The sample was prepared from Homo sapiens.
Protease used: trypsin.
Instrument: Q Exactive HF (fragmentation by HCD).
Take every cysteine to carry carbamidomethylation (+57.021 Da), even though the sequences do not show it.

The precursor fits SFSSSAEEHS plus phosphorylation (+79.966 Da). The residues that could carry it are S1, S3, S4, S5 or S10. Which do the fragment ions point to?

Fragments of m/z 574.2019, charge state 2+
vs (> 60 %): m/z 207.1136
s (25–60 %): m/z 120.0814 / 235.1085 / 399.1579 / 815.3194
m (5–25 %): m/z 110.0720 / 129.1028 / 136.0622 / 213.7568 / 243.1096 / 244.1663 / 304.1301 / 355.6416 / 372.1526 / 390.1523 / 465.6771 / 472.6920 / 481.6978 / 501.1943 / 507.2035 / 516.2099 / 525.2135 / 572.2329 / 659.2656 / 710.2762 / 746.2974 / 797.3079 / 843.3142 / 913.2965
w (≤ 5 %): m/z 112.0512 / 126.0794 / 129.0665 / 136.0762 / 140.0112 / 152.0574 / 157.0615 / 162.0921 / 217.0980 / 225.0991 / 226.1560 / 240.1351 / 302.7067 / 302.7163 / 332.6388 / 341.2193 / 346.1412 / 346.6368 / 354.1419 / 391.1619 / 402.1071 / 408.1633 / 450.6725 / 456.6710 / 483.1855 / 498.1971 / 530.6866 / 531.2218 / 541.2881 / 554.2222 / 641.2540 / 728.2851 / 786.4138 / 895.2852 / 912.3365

It is S3, and not S4, that fits b3 at 402.1071 and y7 at 746.2974. With the modification on S3 there is a fit to b2 at 235.1085, y9^2 at 530.6866 and y8 at 913.2965; with it on S1 there is not. A modification at S3 accounts for b3 at 402.1071, y6 at 659.2656 and y7 at 746.2974, whereas one at S5 does not. S3 bears the modification, and the peptide is SFS[Phospho]SSAEEHS.

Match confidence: confident
Assignments:
110.0720 immonium H
120.0814 immonium F
207.1136 a2
217.0980 b2-H2O
225.0991 y2-H2O
235.1085 b2
243.1096 y2
304.1301 b3-H3PO4
354.1419 y3-H2O
372.1526 y3
391.1619 b4-H3PO4
402.1071 b3
408.1633 y8-H3PO4^2
472.6920 b9-H3PO4^2
481.6978 y9-H3PO4^2
483.1855 y4-H2O
501.1943 y4
525.2135 precursor-H3PO4^2
530.6866 y9^2
554.2222 y5-H2O
572.2329 y5
641.2540 y6-H2O
659.2656 y6
728.2851 y7-H2O
746.2974 y7
815.3194 y8-H3PO4
895.2852 y8-H2O
913.2965 y8